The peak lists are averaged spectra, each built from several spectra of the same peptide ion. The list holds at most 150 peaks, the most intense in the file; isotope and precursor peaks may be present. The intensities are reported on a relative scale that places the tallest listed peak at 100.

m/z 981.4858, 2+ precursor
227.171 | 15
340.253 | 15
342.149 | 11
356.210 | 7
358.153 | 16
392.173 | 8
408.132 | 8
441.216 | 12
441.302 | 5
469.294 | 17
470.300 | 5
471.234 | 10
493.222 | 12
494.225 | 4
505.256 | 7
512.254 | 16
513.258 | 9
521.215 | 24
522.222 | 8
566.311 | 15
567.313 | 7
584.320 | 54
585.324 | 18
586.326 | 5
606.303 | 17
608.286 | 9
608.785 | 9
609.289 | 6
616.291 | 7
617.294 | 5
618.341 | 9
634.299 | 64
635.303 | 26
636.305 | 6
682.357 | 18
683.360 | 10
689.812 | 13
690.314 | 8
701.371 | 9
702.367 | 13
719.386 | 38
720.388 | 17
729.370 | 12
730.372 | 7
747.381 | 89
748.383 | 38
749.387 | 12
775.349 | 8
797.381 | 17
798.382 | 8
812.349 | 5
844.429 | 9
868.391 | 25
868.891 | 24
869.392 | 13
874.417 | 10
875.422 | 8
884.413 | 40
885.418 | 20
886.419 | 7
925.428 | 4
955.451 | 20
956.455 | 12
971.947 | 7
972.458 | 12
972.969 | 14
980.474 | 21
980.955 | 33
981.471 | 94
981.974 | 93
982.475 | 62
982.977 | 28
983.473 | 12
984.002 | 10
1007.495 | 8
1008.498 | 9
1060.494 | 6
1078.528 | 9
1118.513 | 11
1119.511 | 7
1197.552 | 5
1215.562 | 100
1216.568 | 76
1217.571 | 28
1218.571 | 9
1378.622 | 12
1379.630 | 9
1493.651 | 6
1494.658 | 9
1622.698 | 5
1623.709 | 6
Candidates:
1) LLIEDYPYASDGLAVWH [high]
Mods: none; Order taken from the database: G12-L13, W16-H17
Peak assignments:
342.149: y2
441.216: y3
512.254: y4
682.357: y6
797.381: y7
884.413: y8
955.451: y9
1118.513: y10
1215.562: y11
608.286: y11^2+
1378.622: y12
689.812: y12^2+
1493.651: y13
1622.698: y14
868.391: y15^2+
227.171: b2
340.253: b3
469.294: b4
584.320: b5
747.381: b6
844.429: b7
1007.495: b8
1078.528: b9
1197.552: y11-H2O
566.311: b5-H2O
729.370: b6-H2O
441.302: a4
719.386: a6
972.458: precursor-H2O^2+
981.471: precursor^2+
356.210: LIE internal
358.153: IED internal
408.132: EDY internal
471.234: LIED internal
521.215: IEDY internal
470.300: b4 iso1
513.258: y4 iso1
522.222: IEDY internal iso1
567.313: b5-H2O iso1
585.324: b5 iso1
586.326: b5 iso2
608.785: y11^2+ iso1
609.289: y11^2+ iso2
683.360: y6 iso1
690.314: y12^2+ iso1
720.388: a6 iso1
730.372: b6-H2O iso1
748.383: b6 iso1
749.387: b6 iso2
798.382: y7 iso1
868.891: y15^2+ iso1
869.392: y15^2+ iso2
885.418: y8 iso1
886.419: y8 iso2
956.455: y9 iso1
972.969: precursor-H2O^2+ iso1
981.974: precursor^2+ iso1
982.475: precursor^2+ iso2
982.977: precursor^2+ iso3
1008.498: b8 iso1
1119.511: y10 iso1
1216.568: y11 iso1
1217.571: y11 iso2
1218.571: y11 iso3
1379.630: y12 iso1
1494.658: y13 iso1
1623.709: y14 iso1

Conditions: organism=Zea mays. Fragmentation was carried out by CID.